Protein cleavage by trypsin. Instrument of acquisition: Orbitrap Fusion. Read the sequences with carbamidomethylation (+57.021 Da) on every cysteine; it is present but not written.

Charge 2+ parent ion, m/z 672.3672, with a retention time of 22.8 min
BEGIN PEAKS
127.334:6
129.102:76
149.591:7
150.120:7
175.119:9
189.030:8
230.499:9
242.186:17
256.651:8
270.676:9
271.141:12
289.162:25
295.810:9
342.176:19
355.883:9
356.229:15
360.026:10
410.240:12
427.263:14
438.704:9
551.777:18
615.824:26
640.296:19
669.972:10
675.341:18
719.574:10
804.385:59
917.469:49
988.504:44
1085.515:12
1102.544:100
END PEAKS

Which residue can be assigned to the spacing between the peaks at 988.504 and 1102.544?
Spacing 114.040 -> asparagine (N), residue mass 114.043.

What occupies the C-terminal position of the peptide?
Arginine (R)

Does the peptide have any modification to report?
No, none.

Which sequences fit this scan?
LKNAIEEKENR, 99%

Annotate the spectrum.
{"y1": 175.119, "y2": 289.162, "y5": 675.341, "y6": 804.385, "y7": 917.469, "y8": 988.504, "y9": 1102.544, "y9 2+": 551.777, "y10 2+": 615.824, "b2": 242.186, "b3": 356.229, "b4": 427.263, "b5 2+": 270.676, "y9-NH3": 1085.515, "b4-NH3": 410.240}

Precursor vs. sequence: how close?
The theoretical value, m/z 672.3675, yields a relative error of -0.5 ppm.